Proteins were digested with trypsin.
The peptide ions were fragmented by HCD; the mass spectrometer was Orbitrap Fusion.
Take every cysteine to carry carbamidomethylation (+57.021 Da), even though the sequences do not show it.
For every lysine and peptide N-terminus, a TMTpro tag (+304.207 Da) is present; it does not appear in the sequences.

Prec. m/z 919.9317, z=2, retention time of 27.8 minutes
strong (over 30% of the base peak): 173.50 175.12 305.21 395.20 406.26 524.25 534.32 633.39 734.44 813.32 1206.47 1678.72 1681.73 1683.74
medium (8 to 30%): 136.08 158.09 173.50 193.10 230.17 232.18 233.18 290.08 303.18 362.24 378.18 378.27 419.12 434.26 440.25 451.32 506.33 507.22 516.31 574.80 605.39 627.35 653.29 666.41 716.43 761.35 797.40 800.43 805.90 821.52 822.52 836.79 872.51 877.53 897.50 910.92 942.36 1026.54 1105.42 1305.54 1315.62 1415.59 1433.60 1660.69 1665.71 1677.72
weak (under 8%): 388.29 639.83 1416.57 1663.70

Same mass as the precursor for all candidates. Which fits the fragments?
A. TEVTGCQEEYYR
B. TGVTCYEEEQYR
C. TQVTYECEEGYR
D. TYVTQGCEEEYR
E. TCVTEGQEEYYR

Final answer: C, TQVTYECEEGYR. Ion matches (b and y): 3 for A, 3 for B, 17 for C, 5 for D and 3 for E.

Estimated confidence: 99%
What each peak is: Y immonium = 136.08 | y1-NH3 = 158.09 | y1 = 175.12 | internal EC = 290.08 | intact tag = 305.21 | y3-NH3 = 378.18 | a1 = 378.27 | y3 = 395.20 | b1 = 406.26 | internal ECE = 419.12 | a2 = 506.33 | y4-NH3 = 507.22 | b2-H2O = 516.31 | y4 = 524.25 | b2 = 534.32 | a3 = 605.39 | b3 = 633.39 | y5 = 653.29 | b4-H2O = 716.43 | b4 = 734.44 | y6 = 813.32 | b5 = 897.50 | precursor-H2O^2 = 910.92 | y7 = 942.36 | b6 = 1026.54 | y8 = 1105.42 | y9 = 1206.47 | y10 = 1305.54 | b8 = 1315.62 | y11-H2O = 1415.59 | y11-NH3 = 1416.57 | y11 = 1433.60